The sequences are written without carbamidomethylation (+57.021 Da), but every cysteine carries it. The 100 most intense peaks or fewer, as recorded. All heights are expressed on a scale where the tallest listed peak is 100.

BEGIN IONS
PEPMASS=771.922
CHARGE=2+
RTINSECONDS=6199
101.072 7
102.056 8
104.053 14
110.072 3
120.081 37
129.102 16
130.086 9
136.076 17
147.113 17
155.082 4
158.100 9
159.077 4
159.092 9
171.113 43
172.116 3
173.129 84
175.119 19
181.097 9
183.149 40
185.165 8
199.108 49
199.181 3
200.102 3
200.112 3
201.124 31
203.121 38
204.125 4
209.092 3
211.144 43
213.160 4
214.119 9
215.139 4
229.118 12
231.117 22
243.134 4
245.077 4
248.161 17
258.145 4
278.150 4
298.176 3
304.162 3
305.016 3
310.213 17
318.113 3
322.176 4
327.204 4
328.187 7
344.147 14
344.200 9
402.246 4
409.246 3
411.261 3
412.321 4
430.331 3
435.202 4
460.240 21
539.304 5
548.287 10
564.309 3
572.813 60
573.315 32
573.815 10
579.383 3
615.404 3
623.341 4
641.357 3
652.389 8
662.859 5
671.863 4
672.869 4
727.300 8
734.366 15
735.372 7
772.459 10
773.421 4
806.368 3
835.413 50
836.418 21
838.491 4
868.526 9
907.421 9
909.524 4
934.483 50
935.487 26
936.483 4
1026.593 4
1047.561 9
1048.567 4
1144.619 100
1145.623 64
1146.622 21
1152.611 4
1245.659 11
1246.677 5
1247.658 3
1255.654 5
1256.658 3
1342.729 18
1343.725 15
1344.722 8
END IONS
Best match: SLPTPIVTWLMER 0.99
Modified residues: none | Monoisotopic mass: 1541.8276 Da | Taxon: Homo sapiens | Neutral mass: 1541.829 Da | Order taken from the database: S1-L2
Peak assignments: 1144.619 y9, 173.129 a2, 1145.623 y9 M+1, 572.813 y9++, 934.483 y7, 835.413 y6, 199.108 int(PT), 171.113 int(PT-CO), 211.144 int(LP), 183.149 int(LP-CO), 573.315 y9++ M+1, 201.124 b2, 935.487 y7 M+1, 1146.622 y9 M+2, 836.418 y6 M+1, 175.119 y1, 1342.729 y11, 310.213 int(PIV), 1343.725 y11 M+1, 734.366 y5, 104.053 imm. M, 1245.659 y10, 548.287 y4, 573.815 y9++ M+2, 159.092 imm. W, 181.097 int(PT-H2O), 1047.561 y8, 185.165 int(IV-CO), 1344.722 y11 M+2, 102.056 imm. E, 735.372 y5 M+1, 662.859 y11-H2O++, 1048.567 y8 M+1, 213.160 int(IV), 936.483 y7 M+2, 623.341 y10++, 435.202 y3, 671.863 y11++, 172.116 int(PT-CO) M+1, 411.261 int(TPIV), 200.112 int(PT) M+1, 409.246 int(LPTP), 298.176 b3, 304.162 y2

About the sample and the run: organism=Homo sapiens. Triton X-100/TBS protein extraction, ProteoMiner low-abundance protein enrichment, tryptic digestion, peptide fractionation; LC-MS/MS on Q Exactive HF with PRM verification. Conditions of this sample: material: kidney tissue; method: LC-MS/MS, Q Exactive HF. Dissociation method: HCD.